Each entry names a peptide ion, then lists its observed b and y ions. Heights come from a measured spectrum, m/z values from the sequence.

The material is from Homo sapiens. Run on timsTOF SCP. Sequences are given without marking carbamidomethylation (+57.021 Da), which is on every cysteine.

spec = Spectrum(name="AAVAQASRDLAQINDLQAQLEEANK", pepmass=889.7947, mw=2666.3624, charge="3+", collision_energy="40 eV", peaks={1372.670: (285, "y12"), 1298.670: (52, "y24++"), 1295.707: (273, "b13"), 1258.627: (517, "y11"), 1213.617: (459, "y22++"), 1182.623: (407, "b12"), 1143.600: (314, "y10"), 1114.069: (320, "y20++"), 1054.564: (447, "b11"), 1039.553: (906, "b20++"), 1030.516: (645, "y9"), 983.527: (511, "b10"), 983.011: (999, "b19++"), 918.982: (616, "b18++"), 902.458: (465, "y8"), 883.463: (488, "b17++"), 870.443: (523, "b9"), 842.929: (563, "y15++"), 831.421: (285, "y7"), 819.434: (761, "b16++"), 807.410: (482, "y14++"), 703.362: (343, "y6"), 686.839: (645, "y12++"), 648.357: (482, "b13++"), 629.817: (546, "y11++"), 591.815: (523, "b12++"), 590.278: (412, "y5"), 572.304: (587, "y10++"), 527.786: (331, "b11++"), 512.283: (505, "b6"), 492.267: (656, "b10++"), 441.246: (738, "b5"), 435.725: (447, "b9++"), 313.187: (529, "b4"), 261.156: (610, "y2"), 242.150: (308, "b3")})

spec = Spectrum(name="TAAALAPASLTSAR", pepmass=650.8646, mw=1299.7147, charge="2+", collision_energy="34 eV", peaks={1128.637: (48, "y12"), 1057.600: (79, "y11"), 986.563: (89, "y10"), 873.479: (478, "y9"), 802.442: (999, "y8"), 754.409: (55, "b9"), 705.389: (115, "y7"), 667.377: (68, "b8"), 634.352: (110, "y6"), 596.340: (64, "b7"), 547.320: (85, "y5"), 499.287: (243, "b6"), 434.236: (63, "y4"), 428.250: (267, "b5"), 333.188: (41, "y3"), 315.166: (352, "b4"), 246.156: (39, "y2"), 244.129: (90, "b3")})

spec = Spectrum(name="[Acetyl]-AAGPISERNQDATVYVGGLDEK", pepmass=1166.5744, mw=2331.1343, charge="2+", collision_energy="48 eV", peaks={1266.621: (93, "y12"), 1181.555: (216, "b11"), 979.509: (494, "y9"), 880.441: (577, "y8"), 717.378: (556, "y7"), 618.309: (546, "y6"), 561.288: (618, "y5"), 391.182: (999, "y3")})

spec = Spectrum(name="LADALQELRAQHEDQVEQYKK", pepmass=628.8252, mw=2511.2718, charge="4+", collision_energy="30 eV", peaks={1166.569: (37, "y9"), 1071.551: (308, "y17++"), 1037.526: (250, "y8"), 1015.008: (608, "y16++"), 950.979: (591, "y15++"), 922.499: (125, "y7"), 886.458: (404, "y14++"), 829.916: (479, "y13++"), 794.441: (179, "y6"), 738.384: (999, "b13++"), 716.347: (316, "y11++"), 695.372: (400, "y5"), 652.318: (191, "y10++"), 612.335: (275, "b6"), 583.788: (233, "y9++"), 566.330: (237, "y4"), 519.267: (383, "y8++"), 484.277: (545, "b5"), 438.271: (579, "y3"), 371.193: (175, "b4"), 300.155: (387, "b3"), 275.208: (275, "y2")})

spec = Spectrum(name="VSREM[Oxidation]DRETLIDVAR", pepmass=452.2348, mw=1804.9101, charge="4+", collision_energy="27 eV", peaks={734.314: (393, "b6"), 731.354: (854, "b12++"), 686.420: (475, "y6"), 617.298: (902, "b10++"), 594.323: (792, "y10++"), 573.336: (469, "y5"), 560.756: (779, "b9++"), 510.232: (606, "b8++"), 472.251: (834, "b4"), 460.251: (999, "y4"), 345.224: (682, "y3"), 246.156: (641, "y2")})

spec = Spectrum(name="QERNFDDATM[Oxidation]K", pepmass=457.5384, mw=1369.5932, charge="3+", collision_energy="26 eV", peaks={696.287: (666, "y6"), 581.260: (496, "y5"), 528.253: (767, "b4"), 466.233: (643, "y4"), 414.210: (651, "b3"), 395.196: (929, "y3"), 338.164: (999, "b5++")})